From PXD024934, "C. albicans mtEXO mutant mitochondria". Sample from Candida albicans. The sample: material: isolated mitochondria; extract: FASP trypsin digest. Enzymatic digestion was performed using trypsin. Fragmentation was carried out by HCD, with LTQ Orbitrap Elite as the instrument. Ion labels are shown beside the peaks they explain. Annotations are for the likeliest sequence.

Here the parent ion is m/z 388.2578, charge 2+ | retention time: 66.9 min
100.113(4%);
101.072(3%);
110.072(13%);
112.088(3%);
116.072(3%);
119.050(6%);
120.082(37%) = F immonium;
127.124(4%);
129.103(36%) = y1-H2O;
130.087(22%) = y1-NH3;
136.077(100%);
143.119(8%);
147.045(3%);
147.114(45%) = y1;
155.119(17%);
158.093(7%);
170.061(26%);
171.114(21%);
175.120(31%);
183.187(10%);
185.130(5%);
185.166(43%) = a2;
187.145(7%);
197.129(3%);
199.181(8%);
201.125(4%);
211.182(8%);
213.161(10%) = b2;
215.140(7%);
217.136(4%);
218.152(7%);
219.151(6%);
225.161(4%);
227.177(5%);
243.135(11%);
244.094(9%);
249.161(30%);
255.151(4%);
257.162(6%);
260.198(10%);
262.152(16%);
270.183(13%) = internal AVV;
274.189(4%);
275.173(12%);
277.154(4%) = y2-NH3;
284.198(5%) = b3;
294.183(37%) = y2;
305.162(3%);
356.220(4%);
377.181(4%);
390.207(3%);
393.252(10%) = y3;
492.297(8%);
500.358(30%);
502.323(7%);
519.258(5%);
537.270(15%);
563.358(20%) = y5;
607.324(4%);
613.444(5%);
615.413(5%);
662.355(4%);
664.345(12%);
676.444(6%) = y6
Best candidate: VIAVVFK (prob. 99%)
Modified residues: none | Elemental formula: C39H66N8O8 | Monoisotopic mass: 774.5004 Da | Matched intensity: 35%